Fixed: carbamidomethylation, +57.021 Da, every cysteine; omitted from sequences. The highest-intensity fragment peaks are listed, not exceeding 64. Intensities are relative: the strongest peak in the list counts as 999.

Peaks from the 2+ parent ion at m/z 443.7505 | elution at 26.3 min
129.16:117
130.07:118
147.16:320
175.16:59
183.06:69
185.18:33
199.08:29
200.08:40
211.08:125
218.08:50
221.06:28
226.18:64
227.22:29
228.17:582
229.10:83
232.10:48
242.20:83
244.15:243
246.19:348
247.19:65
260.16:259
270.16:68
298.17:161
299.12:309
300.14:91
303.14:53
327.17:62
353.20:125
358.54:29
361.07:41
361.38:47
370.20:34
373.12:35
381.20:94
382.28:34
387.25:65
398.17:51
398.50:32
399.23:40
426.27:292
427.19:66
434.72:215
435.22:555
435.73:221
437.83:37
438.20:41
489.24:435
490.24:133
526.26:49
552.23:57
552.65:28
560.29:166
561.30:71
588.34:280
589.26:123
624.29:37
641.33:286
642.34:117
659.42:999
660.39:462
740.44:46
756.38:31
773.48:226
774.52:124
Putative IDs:
#1 INAVQDVK [very high, 99%]
Calculated mass: 885.4920 Da
Mass error: -6.2 ppm
Share of listed intensity explained: 65%
Protein match: Acetyltransferase component of pyruvate dehydrogenase complex (AB1Y20_005809, A0AB34J0U7)
Position in protein: 303-310
Taxon: Prymnesium parvum
Stretches of unproven order: none
Annotation:
129.16:117 <y1-18>
130.07:118 <y1-17>
147.16:320 <y1>
175.16:59 <n/a>
183.06:69 <n/a>
185.18:33 <n/a>
199.08:29 <n/a>
200.08:40 <a2>
211.08:125 <b2-17>
218.08:50 <n/a>
221.06:28 <n/a>
226.18:64 <n/a>
227.22:29 <n/a>
228.17:582 <b2>
229.10:83 <n/a>
232.10:48 <n/a>
242.20:83 <n/a>
244.15:243 <n/a>
246.19:348 <y2>
247.19:65 <n/a>
260.16:259 <n/a>
270.16:68 <n/a>
298.17:161 <n/a>
299.12:309 <b3>
300.14:91 <n/a>
303.14:53 <n/a>
327.17:62 <n/a>
353.20:125 <n/a>
358.54:29 <n/a>
361.07:41 <y3>
361.38:47 <n/a>
370.20:34 <n/a>
373.12:35 <n/a>
381.20:94 <b4-17>
382.28:34 <b4-17 iso1>
387.25:65 <y7^2>
398.17:51 <b4>
398.50:32 <n/a>
399.23:40 <n/a>
426.27:292 <n/a>
427.19:66 <n/a>
434.72:215 <n/a>
435.22:555 <precursor-18^2>
435.73:221 <n/a>
437.83:37 <n/a>
438.20:41 <n/a>
489.24:435 <y4>
490.24:133 <y4 iso1>
526.26:49 <b5>
552.23:57 <n/a>
552.65:28 <n/a>
560.29:166 <n/a>
561.30:71 <n/a>
588.34:280 <y5>
589.26:123 <y5 iso1>
624.29:37 <b6-17>
641.33:286 <b6>
642.34:117 <n/a>
659.42:999 <y6>
660.39:462 <y6 iso1>
740.44:46 <b7>
756.38:31 <y7-17>
773.48:226 <y7>
774.52:124 <y7 iso1>

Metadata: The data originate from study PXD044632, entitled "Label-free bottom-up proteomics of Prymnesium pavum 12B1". Taxonomy: Prymnesium parvum. Recorded for this sample: strain: 12B1; material: lyophilized cell pellet; extract: tryptic peptides (urea/SDS lysate). Enzymatic digestion was performed using trypsin. Fragmentation: CID; instrument: Orbitrap Fusion. Fragment tolerance: 0.5 m/z.